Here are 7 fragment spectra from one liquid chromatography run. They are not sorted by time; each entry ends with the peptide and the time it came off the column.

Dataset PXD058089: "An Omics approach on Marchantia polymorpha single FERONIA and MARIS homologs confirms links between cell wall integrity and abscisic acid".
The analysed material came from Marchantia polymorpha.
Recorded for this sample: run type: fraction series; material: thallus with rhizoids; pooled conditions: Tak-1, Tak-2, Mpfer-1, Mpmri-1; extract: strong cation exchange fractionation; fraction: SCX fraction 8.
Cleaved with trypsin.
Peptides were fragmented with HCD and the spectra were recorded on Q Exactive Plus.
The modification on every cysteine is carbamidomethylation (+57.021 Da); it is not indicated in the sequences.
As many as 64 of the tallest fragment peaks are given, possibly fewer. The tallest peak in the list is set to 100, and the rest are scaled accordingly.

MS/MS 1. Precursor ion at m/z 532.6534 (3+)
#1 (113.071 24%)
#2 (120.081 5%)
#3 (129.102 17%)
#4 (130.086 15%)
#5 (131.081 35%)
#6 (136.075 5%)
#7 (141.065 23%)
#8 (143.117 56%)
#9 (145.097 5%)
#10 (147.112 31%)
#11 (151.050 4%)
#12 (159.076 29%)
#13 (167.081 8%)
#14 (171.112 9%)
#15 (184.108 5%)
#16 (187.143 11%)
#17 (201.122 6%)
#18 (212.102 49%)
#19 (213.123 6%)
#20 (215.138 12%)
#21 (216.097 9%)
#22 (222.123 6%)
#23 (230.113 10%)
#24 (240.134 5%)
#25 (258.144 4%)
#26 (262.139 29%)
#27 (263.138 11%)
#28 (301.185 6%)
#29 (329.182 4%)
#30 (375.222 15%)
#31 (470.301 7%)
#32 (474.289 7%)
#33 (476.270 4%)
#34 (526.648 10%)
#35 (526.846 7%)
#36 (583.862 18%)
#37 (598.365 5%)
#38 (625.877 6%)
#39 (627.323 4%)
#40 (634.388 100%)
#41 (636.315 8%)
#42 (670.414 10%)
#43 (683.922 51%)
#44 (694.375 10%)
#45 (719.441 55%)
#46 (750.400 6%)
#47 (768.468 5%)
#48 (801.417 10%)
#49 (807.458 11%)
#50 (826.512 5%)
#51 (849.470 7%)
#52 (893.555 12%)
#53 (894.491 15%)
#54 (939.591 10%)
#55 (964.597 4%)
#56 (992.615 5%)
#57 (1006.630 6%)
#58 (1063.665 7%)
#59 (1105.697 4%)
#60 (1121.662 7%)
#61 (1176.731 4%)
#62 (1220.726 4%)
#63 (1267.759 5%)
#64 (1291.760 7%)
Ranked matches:
1) GTAVTNILRPVVLDK - confident, 99%
Peak annotations:
| m/z | ion |
|---|---|
| 129.102 | y1-H2O |
| 130.086 | y1-NH3 |
| 131.081 | a2 |
| 141.065 | b2-H2O |
| 143.117 | int(AV-CO) |
| 147.112 | y1 |
| 159.076 | b2 |
| 171.112 | int(AV) |
| 201.122 | int(VT) |
| 212.102 | b3-H2O |
| 216.097 | int(TN) |
| 230.113 | b3 |
| 262.139 | y2 |
| 301.185 | a4 |
| 329.182 | b4 |
| 375.222 | y3 |
| 470.301 | y8^2 |
| 474.289 | y4 |
| 526.648 | precursor-H2O^3 |
| 526.846 | y9^2 |
| 583.862 | y10^2 |
| 625.877 | y11-NH3^2 |
| 634.388 | y11^2 |
| 670.414 | y6 |
| 683.922 | y12^2 |
| 719.441 | y13^2 |
| 826.512 | y7 |
| 939.591 | y8 |
| 1267.759 | y11 |
Elution time: 78.1 minutes

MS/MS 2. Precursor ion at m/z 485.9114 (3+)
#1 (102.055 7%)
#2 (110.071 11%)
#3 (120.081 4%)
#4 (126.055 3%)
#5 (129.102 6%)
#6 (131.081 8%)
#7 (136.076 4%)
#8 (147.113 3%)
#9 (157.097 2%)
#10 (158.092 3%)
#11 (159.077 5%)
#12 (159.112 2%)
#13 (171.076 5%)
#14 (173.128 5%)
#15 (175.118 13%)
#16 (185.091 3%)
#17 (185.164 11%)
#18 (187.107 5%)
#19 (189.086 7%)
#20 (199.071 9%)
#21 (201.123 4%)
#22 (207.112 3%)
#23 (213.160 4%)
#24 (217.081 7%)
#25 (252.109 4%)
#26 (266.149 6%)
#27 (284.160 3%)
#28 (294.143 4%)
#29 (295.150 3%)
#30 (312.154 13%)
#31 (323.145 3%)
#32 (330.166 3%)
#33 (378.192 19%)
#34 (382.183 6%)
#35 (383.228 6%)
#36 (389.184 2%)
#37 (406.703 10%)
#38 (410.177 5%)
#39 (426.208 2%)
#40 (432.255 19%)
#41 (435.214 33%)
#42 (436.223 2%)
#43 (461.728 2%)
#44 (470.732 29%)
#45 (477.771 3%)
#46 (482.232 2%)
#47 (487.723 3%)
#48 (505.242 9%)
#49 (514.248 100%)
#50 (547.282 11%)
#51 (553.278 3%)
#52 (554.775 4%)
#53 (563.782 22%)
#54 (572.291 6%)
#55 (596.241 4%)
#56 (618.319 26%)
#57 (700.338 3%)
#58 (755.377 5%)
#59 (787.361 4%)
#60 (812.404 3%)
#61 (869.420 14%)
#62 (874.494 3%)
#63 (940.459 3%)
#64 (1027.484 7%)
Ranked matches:
1) ESLVSAGGHADSGLR - confident, 99%
Peak annotations:
| m/z | ion |
|---|---|
| 102.055 | a1 |
| 110.071 | imm(H) |
| 131.081 | int(SA-CO) |
| 158.092 | y1-NH3 |
| 159.077 | int(SA) |
| 159.112 | int(VS-CO) |
| 173.128 | int(SL-CO) |
| 175.118 | y1 |
| 185.164 | int(LV-CO) |
| 187.107 | int(VS) |
| 189.086 | a2 |
| 199.071 | b2-H2O |
| 201.123 | int(SL) |
| 213.160 | int(LV) |
| 217.081 | b2 |
| 252.109 | int(GGH) |
| 312.154 | b3-H2O |
| 323.145 | int(AGGH) |
| 330.166 | b3 |
| 378.192 | y7^2 |
| 406.703 | y8^2 |
| 426.208 | y9-H2O^2 |
| 432.255 | y4 |
| 435.214 | y9^2 |
| 461.728 | y10-H2O^2 |
| 470.732 | y10^2 |
| 505.242 | y11-H2O^2 |
| 514.248 | y11^2 |
| 547.282 | y5 |
| 554.775 | y12-H2O^2 |
| 563.782 | y12^2 |
| 618.319 | y6 |
| 755.377 | y7 |
| 812.404 | y8 |
| 869.420 | y9 |
| 940.459 | y10 |
| 1027.484 | y11 |
Elution time: 40.6 minutes

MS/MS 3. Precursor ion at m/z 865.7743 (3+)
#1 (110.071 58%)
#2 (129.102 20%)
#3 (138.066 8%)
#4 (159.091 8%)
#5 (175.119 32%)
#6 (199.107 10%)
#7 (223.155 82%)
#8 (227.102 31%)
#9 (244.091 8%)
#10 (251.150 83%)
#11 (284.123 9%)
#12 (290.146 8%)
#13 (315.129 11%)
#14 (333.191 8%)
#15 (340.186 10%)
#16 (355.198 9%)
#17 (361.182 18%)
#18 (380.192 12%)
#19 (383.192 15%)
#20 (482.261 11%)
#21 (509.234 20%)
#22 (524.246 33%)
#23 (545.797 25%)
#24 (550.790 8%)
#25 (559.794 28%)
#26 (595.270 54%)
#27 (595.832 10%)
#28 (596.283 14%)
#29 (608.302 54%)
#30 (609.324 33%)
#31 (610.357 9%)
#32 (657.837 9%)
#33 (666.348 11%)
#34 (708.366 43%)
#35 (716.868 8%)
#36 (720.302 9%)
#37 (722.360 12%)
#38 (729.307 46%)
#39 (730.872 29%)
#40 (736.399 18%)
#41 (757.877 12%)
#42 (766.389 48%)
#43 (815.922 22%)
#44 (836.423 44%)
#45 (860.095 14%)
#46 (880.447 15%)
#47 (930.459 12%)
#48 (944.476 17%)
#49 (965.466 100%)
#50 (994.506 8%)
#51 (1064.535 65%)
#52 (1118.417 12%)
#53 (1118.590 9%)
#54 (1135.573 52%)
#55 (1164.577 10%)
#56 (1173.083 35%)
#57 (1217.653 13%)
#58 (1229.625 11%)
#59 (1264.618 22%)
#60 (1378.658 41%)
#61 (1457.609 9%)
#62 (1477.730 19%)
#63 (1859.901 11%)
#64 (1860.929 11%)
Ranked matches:
1) HIEEVKPEGVVNEAVEQIAYADR - confident, 99%
Peak annotations:
| m/z | ion |
|---|---|
| 110.071 | imm(H) |
| 175.119 | y1 |
| 199.107 | int(PE-CO) |
| 223.155 | a2 |
| 227.102 | int(PE) |
| 244.091 | int(NE) |
| 251.150 | b2 |
| 284.123 | int(PEG) |
| 290.146 | y2 |
| 315.129 | int(NEA) |
| 355.198 | int(KPE) |
| 361.182 | y3 |
| 380.192 | b3 |
| 383.192 | int(PEGV) |
| 482.261 | int(PEGVV) |
| 509.234 | b4 |
| 524.246 | y4 |
| 550.790 | b10-H2O^2 |
| 559.794 | b10^2 |
| 608.302 | b5 |
| 609.324 | b11^2 |
| 657.837 | b12-NH3^2 |
| 666.348 | b12^2 |
| 708.366 | y6 |
| 722.360 | b13-NH3^2 |
| 730.872 | b13^2 |
| 736.399 | b6 |
| 757.877 | b14-NH3^2 |
| 766.389 | b14^2 |
| 815.922 | b15^2 |
| 836.423 | y7 |
| 860.095 | precursor-NH3^3 |
| 880.447 | b16^2 |
| 930.459 | y17^2 |
| 944.476 | b17^2 |
| 965.466 | y8 |
| 994.506 | y18^2 |
| 1064.535 | y9 |
| 1118.590 | b10 |
| 1135.573 | y10 |
| 1164.577 | y21-NH3^2 |
| 1173.083 | y21^2 |
| 1217.653 | b11 |
| 1229.625 | y22^2 |
| 1264.618 | y11 |
| 1378.658 | y12 |
| 1477.730 | y13 |
| 1859.901 | y17 |
Elution time: 82.6 minutes

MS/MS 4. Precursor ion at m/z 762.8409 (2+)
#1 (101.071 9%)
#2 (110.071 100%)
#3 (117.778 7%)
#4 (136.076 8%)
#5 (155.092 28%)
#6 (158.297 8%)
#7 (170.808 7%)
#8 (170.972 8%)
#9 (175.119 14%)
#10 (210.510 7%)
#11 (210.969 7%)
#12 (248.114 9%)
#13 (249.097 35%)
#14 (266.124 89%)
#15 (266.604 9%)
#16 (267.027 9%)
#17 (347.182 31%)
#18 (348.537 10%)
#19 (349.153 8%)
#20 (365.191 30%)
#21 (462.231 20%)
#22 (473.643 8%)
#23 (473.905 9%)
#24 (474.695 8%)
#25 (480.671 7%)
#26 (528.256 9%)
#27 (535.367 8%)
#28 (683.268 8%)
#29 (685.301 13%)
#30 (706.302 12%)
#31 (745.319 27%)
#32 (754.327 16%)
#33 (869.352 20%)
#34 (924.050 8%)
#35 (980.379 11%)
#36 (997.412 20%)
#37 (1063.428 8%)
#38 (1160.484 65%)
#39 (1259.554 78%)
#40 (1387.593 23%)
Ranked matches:
1) HQVYQYEDETGR - confident, 99%
Peak annotations:
| m/z | ion |
|---|---|
| 101.071 | imm(Q) |
| 110.071 | imm(H) |
| 136.076 | imm(Y) |
| 175.119 | y1 |
| 248.114 | b2-H2O |
| 249.097 | b2-NH3 |
| 266.124 | b2 |
| 347.182 | b3-H2O |
| 365.191 | b3 |
| 462.231 | y4 |
| 528.256 | b4 |
| 685.301 | y11-H2O^2 |
| 706.302 | y6 |
| 754.327 | precursor-NH3^2 |
| 869.352 | y7 |
| 980.379 | y8-NH3 |
| 997.412 | y8 |
| 1063.428 | b8 |
| 1160.484 | y9 |
| 1259.554 | y10 |
| 1387.593 | y11 |
Elution time: 31.7 minutes

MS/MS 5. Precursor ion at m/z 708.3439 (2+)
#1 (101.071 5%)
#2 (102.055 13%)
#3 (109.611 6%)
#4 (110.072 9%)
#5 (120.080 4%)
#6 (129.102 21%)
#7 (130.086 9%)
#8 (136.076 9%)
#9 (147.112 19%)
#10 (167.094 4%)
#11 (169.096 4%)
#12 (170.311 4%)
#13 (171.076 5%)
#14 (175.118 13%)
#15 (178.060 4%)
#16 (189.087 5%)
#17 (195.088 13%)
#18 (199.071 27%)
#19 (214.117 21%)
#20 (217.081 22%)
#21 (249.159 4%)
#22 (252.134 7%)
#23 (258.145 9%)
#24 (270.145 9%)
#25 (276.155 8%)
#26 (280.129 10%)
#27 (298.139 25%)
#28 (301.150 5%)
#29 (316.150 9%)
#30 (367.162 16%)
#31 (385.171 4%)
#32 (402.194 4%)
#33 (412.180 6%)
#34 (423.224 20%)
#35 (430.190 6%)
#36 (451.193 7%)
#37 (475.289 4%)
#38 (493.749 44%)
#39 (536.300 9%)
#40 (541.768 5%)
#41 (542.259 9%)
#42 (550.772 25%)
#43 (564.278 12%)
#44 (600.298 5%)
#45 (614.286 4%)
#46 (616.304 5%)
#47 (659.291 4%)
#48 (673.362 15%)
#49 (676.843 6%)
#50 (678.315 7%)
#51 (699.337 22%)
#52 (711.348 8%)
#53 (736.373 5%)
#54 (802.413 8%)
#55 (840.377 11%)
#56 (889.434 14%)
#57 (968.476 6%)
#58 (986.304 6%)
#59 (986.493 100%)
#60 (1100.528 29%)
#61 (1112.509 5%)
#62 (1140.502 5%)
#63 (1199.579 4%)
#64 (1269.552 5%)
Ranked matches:
1) ESVNPSEHIFEK - confident, 99%
Peak annotations:
| m/z | ion |
|---|---|
| 102.055 | a1 |
| 110.072 | imm(H) |
| 120.080 | imm(F) |
| 129.102 | y1-H2O |
| 130.086 | y1-NH3 |
| 147.112 | y1 |
| 189.087 | a2 |
| 199.071 | b2-H2O |
| 214.117 | int(VN) |
| 217.081 | b2 |
| 258.145 | y2-H2O |
| 276.155 | y2 |
| 298.139 | b3-H2O |
| 301.150 | int(SVN) |
| 316.150 | b3 |
| 402.194 | a4 |
| 412.180 | b4-H2O |
| 423.224 | y3 |
| 430.190 | b4 |
| 451.193 | int(PSEH) |
| 493.749 | y8^2 |
| 536.300 | y4 |
| 541.768 | y9-H2O^2 |
| 542.259 | y9-NH3^2 |
| 550.772 | y9^2 |
| 564.278 | int(PSEHI) |
| 600.298 | y10^2 |
| 614.286 | b6 |
| 673.362 | y5 |
| 699.337 | precursor-H2O^2 |
| 711.348 | int(PSEHIF) |
| 802.413 | y6 |
| 889.434 | y7 |
| 968.476 | y8-H2O |
| 986.493 | y8 |
| 1100.528 | y9 |
| 1269.552 | b11 |
Elution time: 47.3 minutes

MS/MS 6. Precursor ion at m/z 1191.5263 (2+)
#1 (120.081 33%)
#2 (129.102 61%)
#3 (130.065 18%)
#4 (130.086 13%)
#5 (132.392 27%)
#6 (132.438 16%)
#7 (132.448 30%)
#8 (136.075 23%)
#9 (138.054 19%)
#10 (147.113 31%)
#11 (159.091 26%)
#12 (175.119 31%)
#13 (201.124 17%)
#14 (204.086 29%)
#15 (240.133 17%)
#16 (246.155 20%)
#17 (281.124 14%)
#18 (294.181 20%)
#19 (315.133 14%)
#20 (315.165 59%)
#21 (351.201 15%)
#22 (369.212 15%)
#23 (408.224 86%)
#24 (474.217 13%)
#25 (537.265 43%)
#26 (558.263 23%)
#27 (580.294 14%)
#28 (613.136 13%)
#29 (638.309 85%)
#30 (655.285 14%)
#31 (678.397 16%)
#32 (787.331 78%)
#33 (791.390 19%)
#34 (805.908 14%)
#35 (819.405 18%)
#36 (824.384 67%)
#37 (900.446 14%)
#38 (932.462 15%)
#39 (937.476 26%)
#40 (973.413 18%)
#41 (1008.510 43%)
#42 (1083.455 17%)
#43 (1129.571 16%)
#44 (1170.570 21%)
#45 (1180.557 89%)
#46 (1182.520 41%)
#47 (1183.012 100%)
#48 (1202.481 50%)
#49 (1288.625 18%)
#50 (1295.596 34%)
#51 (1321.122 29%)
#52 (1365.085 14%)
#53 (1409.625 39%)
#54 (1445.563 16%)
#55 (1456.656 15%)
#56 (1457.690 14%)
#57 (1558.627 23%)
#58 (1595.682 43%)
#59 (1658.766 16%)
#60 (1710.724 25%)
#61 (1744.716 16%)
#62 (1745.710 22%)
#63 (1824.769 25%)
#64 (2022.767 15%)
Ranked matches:
1) KADGWNDWNDGDALWTEGGFK - confident, 99%
Peak annotations:
| m/z | ion |
|---|---|
| 120.081 | imm(F) |
| 129.102 | y1-H2O |
| 130.086 | y1-NH3 |
| 147.113 | y1 |
| 159.091 | imm(W) |
| 294.181 | y2 |
| 315.165 | b3 |
| 351.201 | y3 |
| 408.224 | y4 |
| 537.265 | y5 |
| 558.263 | b5 |
| 638.309 | y6 |
| 655.285 | b6-NH3 |
| 787.331 | b7 |
| 824.384 | y7 |
| 937.476 | y8 |
| 973.413 | b8 |
| 1008.510 | y9 |
| 1083.455 | y19-NH3^2 |
| 1180.557 | y11 |
| 1182.520 | precursor-H2O^2 |
| 1183.012 | precursor-NH3^2 |
| 1202.481 | b10 |
| 1295.596 | y12 |
| 1409.625 | y13 |
| 1445.563 | b13 |
| 1558.627 | b14 |
| 1595.682 | y14 |
| 1710.724 | y15 |
| 1744.716 | b15 |
| 1745.710 | b15 13C |
| 1824.769 | y16 |
Elution time: 85.6 minutes

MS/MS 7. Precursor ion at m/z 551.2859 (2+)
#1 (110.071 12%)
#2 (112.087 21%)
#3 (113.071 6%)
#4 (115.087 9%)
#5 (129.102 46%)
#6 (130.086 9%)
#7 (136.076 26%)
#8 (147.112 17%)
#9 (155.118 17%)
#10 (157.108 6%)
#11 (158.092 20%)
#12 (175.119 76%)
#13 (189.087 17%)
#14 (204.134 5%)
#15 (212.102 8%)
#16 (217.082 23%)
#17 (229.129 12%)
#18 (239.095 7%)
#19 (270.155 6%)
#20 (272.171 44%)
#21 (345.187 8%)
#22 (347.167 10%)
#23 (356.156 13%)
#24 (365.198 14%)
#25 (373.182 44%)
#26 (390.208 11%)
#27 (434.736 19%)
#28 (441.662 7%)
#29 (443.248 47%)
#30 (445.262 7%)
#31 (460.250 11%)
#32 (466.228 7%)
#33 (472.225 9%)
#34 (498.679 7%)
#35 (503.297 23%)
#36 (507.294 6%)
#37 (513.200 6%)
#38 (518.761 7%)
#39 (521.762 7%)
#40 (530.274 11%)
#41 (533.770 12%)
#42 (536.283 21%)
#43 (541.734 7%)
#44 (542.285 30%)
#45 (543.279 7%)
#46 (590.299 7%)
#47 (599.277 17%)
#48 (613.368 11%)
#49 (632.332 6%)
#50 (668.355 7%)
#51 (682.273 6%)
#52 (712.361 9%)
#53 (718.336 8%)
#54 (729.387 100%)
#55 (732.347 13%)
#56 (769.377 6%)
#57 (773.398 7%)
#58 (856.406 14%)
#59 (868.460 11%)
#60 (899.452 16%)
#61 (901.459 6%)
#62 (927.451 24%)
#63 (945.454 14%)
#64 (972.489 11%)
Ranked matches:
1) SERPELGSAR - confident, 99%
Peak annotations:
| m/z | ion |
|---|---|
| 112.087 | imm(R-NH3) |
| 157.108 | y1-H2O |
| 158.092 | y1-NH3 |
| 175.119 | y1 |
| 189.087 | a2 |
| 217.082 | b2 |
| 229.129 | y2-NH3 |
| 345.187 | a3 |
| 356.156 | b3-NH3 |
| 365.198 | y7^2 |
| 373.182 | b3 |
| 390.208 | y4 |
| 434.736 | y8-NH3^2 |
| 443.248 | y8^2 |
| 503.297 | y5 |
| 542.285 | precursor-H2O^2 |
| 599.277 | b5 |
| 632.332 | y6 |
| 712.361 | b6 |
| 729.387 | y7 |
| 769.377 | b7 |
| 856.406 | b8 |
| 868.460 | y8-NH3 |
| 899.452 | a9 |
| 927.451 | b9 |
Probable second peptide in the scan: KAQCPIVER, charge 2, m/z 550.80; its peaks: y5 613.368, y6 773.398, y7 901.459, y8 972.489
Elution time: 18.3 minutes